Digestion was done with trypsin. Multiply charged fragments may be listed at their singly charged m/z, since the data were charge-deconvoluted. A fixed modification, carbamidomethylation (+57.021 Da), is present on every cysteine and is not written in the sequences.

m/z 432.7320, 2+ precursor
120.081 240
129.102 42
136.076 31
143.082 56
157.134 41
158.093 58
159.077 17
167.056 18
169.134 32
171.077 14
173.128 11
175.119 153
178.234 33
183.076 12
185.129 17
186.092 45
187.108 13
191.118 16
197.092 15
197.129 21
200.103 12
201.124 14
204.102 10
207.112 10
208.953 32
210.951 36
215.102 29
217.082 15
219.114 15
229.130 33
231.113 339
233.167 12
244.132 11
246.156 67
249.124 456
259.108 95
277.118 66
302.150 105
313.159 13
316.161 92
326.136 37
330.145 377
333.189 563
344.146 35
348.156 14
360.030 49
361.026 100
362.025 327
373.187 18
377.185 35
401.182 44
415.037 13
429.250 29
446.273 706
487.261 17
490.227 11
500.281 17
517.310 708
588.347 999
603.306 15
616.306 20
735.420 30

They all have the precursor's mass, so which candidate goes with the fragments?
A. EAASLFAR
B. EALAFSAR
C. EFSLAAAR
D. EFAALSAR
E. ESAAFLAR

D, sequence EFAALSAR. b and y ion matches: 3 for A, 4 for B, 5 for C, 9 for D and 4 for E.

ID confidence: very high
Annotated peaks:
y6	588.347
y5	517.310
y4	446.273
y3	333.189
a2	249.124
b3-H2O	330.145
imm F	120.081
y1	175.119
b2-H2O	259.108
y3-NH3	316.161
y2	246.156
b2	277.118
y1-NH3	158.093
int(AA)	143.082
b4-H2O	401.182
int(AL-CO)	157.134
y2-NH3	229.130
y7	735.420
y4-NH3	429.250
int(SA)	159.077
y5-NH3	500.281
int(AL)	185.129
int(FA-CO)	191.118
int(FA)	219.114
b3	348.156
int(LS)	201.124
int(LS-CO)	173.128